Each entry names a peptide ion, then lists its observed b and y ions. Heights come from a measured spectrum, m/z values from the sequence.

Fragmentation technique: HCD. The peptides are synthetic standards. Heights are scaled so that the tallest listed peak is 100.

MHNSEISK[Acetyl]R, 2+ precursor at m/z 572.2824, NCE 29
175.119 | 6 = y(1)+
269.107 | 80 = b(2)+
345.224 | 2 = y(2)+
383.150 | 12 = b(3)+
432.257 | 10 = y(3)+
470.182 | 3 = b(4)+
506.762 | 57 = y(8)++
545.341 | 10 = y(4)+
599.224 | 4 = b(5)+
674.383 | 9 = y(5)+
712.308 | 2 = b(6)+
761.415 | 31 = y(6)+
875.458 | 100 = y(7)+
1012.517 | 5 = y(8)+

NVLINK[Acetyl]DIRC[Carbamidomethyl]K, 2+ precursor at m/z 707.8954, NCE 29
147.113 | 6 = y(1)+
214.119 | 83 = b(2)+
307.143 | 9 = y(2)+
327.203 | 74 = b(3)+
440.287 | 10 = b(4)+
463.245 | 17 = y(3)+
488.256 | 14 = y(7)++
544.798 | 28 = y(8)++
554.330 | 2 = b(5)+
576.329 | 27 = y(4)+
601.340 | 100 = y(9)++
650.874 | 15 = y(10)++
691.356 | 19 = y(5)+
724.435 | 4 = b(6)+
839.462 | 4 = b(7)+
861.461 | 20 = y(6)+
975.504 | 87 = y(7)+
1088.588 | 73 = y(8)+
1108.647 | 5 = b(9)+
1201.672 | 54 = y(9)+
1268.678 | 2 = b(10)+

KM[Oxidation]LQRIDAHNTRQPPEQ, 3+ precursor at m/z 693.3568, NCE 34
147.076 | 100 = y(1)+
195.114 | 19 = b(3)++
276.138 | 5 = b(2)+
337.194 | 4 = b(5)++
373.172 | 37 = y(3)+
451.250 | 23 = b(7)++
470.225 | 99 = y(4)+
486.768 | 4 = b(8)++
553.771 | 23 = y(9)++
555.298 | 26 = b(9)++
589.289 | 31 = y(10)++
612.319 | 20 = b(10)++
740.894 | 29 = b(12)++
754.384 | 16 = y(6)+
781.395 | 7 = y(13)++
804.923 | 39 = b(13)++
845.424 | 16 = y(14)++
853.449 | 8 = b(14)++
855.432 | 34 = y(7)+
901.492 | 37 = b(7)+
901.976 | 64 = b(15)++
966.497 | 31 = b(16)++
969.475 | 67 = y(8)+
975.484 | 34 = y(16)++
1106.534 | 7 = y(9)+
1177.571 | 18 = y(10)+

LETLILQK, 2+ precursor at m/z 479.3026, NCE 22
147.113 | 5 = y(1)+
243.134 | 66 = b(2)+
275.171 | 4 = y(2)+
344.182 | 9 = b(3)+
358.239 | 3 = y(6)++
388.255 | 10 = y(3)+
457.266 | 4 = b(4)+
501.340 | 12 = y(4)+
570.350 | 4 = b(5)+
614.424 | 12 = y(5)+
683.434 | 1 = b(6)+
715.471 | 100 = y(6)+
844.514 | 14 = y(7)+

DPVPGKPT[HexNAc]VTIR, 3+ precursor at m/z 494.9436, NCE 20
213.087 | 7 = b(2)+
312.155 | 20 = b(3)+
537.811 | 1 = y(8)++
586.338 | 100 = y(9)++
635.872 | 7 = y(10)++
889.499 | 1 = y(6)+

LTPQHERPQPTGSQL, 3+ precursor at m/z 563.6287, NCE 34
132.102 | 100 = y(1)+
215.139 | 49 = b(2)+
260.160 | 5 = y(2)+
544.286 | 14 = b(9)++
592.812 | 3 = b(10)++
602.314 | 4 = y(6)+
625.318 | 4 = y(11)++
643.336 | 8 = b(11)++
671.847 | 26 = b(12)++
706.352 | 50 = b(6)+
715.363 | 34 = b(13)++
737.873 | 6 = y(13)++
779.392 | 10 = b(14)++
862.453 | 5 = b(7)+
1087.564 | 11 = b(9)+

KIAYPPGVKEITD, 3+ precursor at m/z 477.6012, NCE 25
134.045 | 49 = y(1)+
235.092 | 23 = y(2)+
242.186 | 2 = b(2)+
287.173 | 9 = b(5)++
313.223 | 4 = b(3)+
352.695 | 1 = y(6)++
364.211 | 3 = b(7)++
429.732 | 6 = y(8)++
476.287 | 100 = b(4)+
477.792 | 5 = b(9)++
478.258 | 31 = y(9)++
542.313 | 14 = b(10)++
573.340 | 21 = b(5)+
598.856 | 40 = b(11)++
605.314 | 10 = y(5)+
649.379 | 28 = b(12)++
704.383 | 5 = y(6)+
727.414 | 8 = b(7)+
761.404 | 21 = y(7)+
826.482 | 6 = b(8)+
858.457 | 32 = y(8)+

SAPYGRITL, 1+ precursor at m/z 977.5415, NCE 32
256.129 | 13 = b(3)+
346.234 | 4 = y(3)+
419.193 | 6 = b(4)+
476.214 | 5 = b(5)+
502.335 | 8 = y(4)+
559.356 | 7 = y(5)+
632.315 | 100 = b(6)+
745.399 | 14 = b(7)+
819.472 | 31 = y(7)+
846.447 | 27 = b(8)+
890.509 | 6 = y(8)+

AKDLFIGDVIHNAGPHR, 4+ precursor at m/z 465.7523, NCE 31
175.119 | 8 = y(1)+
200.139 | 2 = b(2)+
312.178 | 1 = y(2)+
315.166 | 6 = b(3)+
334.186 | 2 = y(9)+++
372.528 | 2 = y(10)+++
391.535 | 4 = y(11)+++
394.699 | 35 = y(7)++
409.231 | 5 = y(3)+
428.250 | 22 = b(4)+
451.241 | 15 = y(8)++
466.252 | 22 = y(4)+
478.253 | 11 = y(13)+++
500.775 | 13 = y(9)++
537.289 | 11 = y(5)+
558.289 | 17 = y(10)++
575.319 | 63 = b(5)+
586.800 | 100 = y(11)++
643.342 | 18 = y(12)++
651.332 | 33 = y(6)+
688.403 | 3 = b(6)+
788.391 | 30 = y(7)+
860.451 | 4 = b(8)+
901.475 | 8 = y(8)+
959.520 | 1 = b(9)+

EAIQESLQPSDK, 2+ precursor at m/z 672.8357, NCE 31
147.113 | 4 = y(1)+
201.087 | 32 = b(2)+
262.140 | 5 = y(2)+
314.171 | 8 = b(3)+
349.172 | 6 = y(3)+
442.230 | 4 = b(4)+
446.225 | 100 = y(4)+
516.254 | 5 = y(9)++
571.272 | 3 = b(5)+
572.796 | 3 = y(10)++
574.283 | 8 = y(5)+
658.304 | 2 = b(6)+
687.367 | 7 = y(6)+
771.388 | 1 = b(7)+
774.399 | 27 = y(7)+
903.442 | 30 = y(8)+
1031.500 | 19 = y(9)+
1144.584 | 4 = y(10)+

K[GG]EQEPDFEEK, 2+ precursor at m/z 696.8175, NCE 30
147.113 | 13 = y(1)+
276.155 | 23 = y(2)+
372.188 | 27 = b(2)+
405.198 | 12 = y(3)+
500.246 | 21 = b(3)+
552.266 | 25 = y(4)+
629.289 | 31 = b(4)+
667.293 | 5 = y(5)+
764.346 | 100 = y(6)+
841.369 | 9 = b(6)+
893.389 | 28 = y(7)+
988.437 | 7 = b(7)+
1021.447 | 41 = y(8)+
1117.480 | 11 = b(8)+
1150.490 | 26 = y(9)+
1246.522 | 6 = b(9)+

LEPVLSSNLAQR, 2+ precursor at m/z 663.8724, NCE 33
175.119 | 8 = y(1)+
243.134 | 26 = b(2)+
303.178 | 5 = y(2)+
340.187 | 5 = b(3)+
374.215 | 10 = y(3)+
439.255 | 5 = b(4)+
444.749 | 3 = y(8)++
487.299 | 5 = y(4)+
494.283 | 1 = y(9)++
542.809 | 97 = y(10)++
552.339 | 3 = b(5)+
601.342 | 9 = y(5)+
688.374 | 23 = y(6)+
775.406 | 76 = y(7)+
888.490 | 100 = y(8)+
987.558 | 16 = y(9)+
1084.611 | 38 = y(10)+